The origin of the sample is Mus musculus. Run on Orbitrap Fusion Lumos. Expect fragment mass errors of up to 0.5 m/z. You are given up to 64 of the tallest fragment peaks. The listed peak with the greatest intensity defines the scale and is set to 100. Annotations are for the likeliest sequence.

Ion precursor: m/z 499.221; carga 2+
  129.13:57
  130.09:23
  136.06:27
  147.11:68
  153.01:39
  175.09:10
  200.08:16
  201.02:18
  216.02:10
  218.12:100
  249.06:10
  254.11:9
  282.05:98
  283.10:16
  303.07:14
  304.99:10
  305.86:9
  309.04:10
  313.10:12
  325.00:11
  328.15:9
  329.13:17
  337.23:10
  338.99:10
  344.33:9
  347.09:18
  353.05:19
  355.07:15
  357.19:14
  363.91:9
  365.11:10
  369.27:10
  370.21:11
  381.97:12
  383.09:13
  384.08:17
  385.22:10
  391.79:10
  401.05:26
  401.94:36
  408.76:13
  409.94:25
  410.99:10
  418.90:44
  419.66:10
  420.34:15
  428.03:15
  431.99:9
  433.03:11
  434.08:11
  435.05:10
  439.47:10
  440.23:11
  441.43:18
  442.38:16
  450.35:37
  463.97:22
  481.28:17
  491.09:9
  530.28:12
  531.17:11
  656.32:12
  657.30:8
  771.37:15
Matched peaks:
| m/z | ion |
|---|---|
| 147.11 | y1 +K |
| 218.12 | y2 +A |
| 530.28 | y5 +PSQ |
| 129.13 | y1-H2O |
| 328.15 | y3-H2O |
| 656.32 | y7-H3PO4 |
| 771.37 | y8-H3PO4 |
| 370.21 | b4-H3PO4 |
| 216.02 | a2 |
| 450.35 | parent-H3PO4^2+ |
Peptide matches:
- KDGS(ph)PSQAK 95%
Modified residues: phosphorylation on S4
Molecular formula: C37H65N12O18P
Theoretical neutral mass: 996.4277 Da
Explained intensity: 27%
Protein match: Ribosome-binding protein 1 (Rrbp1, Q99PL5)
Species: Mus musculus
Observed mass: 996.427 Da
Stretches of unproven order: K1-S4, P5-Q7